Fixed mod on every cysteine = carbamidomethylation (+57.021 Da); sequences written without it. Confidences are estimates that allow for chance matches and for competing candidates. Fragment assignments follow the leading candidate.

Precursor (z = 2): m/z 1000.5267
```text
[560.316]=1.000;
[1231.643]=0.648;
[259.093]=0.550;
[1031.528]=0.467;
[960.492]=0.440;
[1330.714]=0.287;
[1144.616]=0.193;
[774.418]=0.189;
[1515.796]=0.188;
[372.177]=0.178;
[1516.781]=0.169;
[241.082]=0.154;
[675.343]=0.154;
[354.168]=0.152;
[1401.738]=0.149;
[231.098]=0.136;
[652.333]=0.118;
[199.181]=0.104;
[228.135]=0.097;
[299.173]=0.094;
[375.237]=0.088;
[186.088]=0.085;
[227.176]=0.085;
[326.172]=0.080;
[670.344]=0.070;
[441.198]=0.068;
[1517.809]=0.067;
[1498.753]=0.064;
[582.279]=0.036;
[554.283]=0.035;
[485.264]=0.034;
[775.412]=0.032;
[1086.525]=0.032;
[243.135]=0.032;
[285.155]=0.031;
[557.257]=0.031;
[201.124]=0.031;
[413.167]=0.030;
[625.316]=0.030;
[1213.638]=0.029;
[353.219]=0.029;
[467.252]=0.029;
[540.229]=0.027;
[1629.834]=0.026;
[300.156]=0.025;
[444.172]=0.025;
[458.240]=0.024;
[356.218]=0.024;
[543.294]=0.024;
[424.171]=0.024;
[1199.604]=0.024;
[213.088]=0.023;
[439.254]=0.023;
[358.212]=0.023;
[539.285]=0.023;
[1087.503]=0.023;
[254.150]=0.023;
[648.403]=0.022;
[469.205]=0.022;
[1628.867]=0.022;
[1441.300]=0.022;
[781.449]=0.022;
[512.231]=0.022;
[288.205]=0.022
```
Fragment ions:
186.088: int NA
199.181: int IL-CO
201.124: int SL
227.176: int IL
228.135: int LN
231.098: a2
241.082: b2-H2O
243.135: int EI
259.093: b2
285.155: int NAV
288.205: y2
299.173: int LNA
354.168: b3-H2O
356.218: int EIL
358.212: y3-NH3
372.177: b3
375.237: y3
458.240: int SLAW
467.252: b4-H2O
485.264: b4
543.294: y5-NH3
560.316: y5
582.279: b5-NH3
652.333: b6-H2O
670.344: b6
675.343: y6
774.418: y7
960.492: y8
1031.528: y9
1144.616: y10
1213.638: y11-H2O
1231.643: y11
1330.714: y12
1401.738: y13
1498.753: y14-NH3
1515.796: y14
1628.867: y15
Top candidate: EEILNAVSLAWVDGQSLR
Reliability: high, 99%
Modified residues: none
Precursor error: +0.7 ppm
Intensity explained: 86%
Observed mass: 1999.039 Da
Residues whose order the peaks leave open: G14-Q15, L17-R18

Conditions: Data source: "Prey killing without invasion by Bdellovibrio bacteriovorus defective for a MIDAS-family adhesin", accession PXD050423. Proteomics of empty E. coli prey bdelloplasts left after predation by a Bdellovibrio bacteriovorus mutant lacking the MIDAS adhesin gene bd0875. The aim was to show that predator proteins secreted during failed invasion remain in the dead prey. A single enriched sample was analysed. Digested with trypsin. Note that the data were acquired on Q Exactive with HCD fragmentation.